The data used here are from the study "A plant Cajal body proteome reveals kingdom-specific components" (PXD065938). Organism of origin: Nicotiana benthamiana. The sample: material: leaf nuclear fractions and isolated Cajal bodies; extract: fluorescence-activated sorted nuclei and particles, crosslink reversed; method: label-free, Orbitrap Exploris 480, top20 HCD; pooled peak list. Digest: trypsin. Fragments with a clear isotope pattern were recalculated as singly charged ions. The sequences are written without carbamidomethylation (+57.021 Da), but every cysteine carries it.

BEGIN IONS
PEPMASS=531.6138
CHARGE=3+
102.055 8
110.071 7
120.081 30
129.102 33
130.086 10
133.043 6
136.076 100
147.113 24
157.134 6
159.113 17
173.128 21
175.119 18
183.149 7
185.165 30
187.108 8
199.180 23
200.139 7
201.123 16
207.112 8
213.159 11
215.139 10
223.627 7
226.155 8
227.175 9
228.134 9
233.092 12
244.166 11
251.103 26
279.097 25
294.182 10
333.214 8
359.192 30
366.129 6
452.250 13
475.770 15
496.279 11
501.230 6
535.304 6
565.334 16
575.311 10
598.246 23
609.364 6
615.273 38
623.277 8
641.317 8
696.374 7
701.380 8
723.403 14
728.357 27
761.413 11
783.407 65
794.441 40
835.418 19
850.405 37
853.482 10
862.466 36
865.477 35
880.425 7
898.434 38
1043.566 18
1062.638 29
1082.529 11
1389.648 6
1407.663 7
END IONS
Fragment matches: y1 +K at 147.113, y3 +SV at 333.214, y4 +Y at 496.279, y5 +L at 609.364, y6 +N at 723.403, y7 +A at 794.441, y8 +A at 865.477, b5 at 501.230, b6 +N at 615.273, b7 +I at 728.357, y1-18 at 129.102, y1-17 at 130.086, b6-17 at 598.246, immonium Y at 136.076
Interpretation: DKAADNIAANLYSVK
Confidence: very high
Chemical formula: C69H113N19O24
Mass error: -0.6 ppm
Backbone bonds with an ion: 9 of 14
Precursor neutral mass: 1591.820 Da
Residues whose order the peaks leave open: D1-D5, S13-V14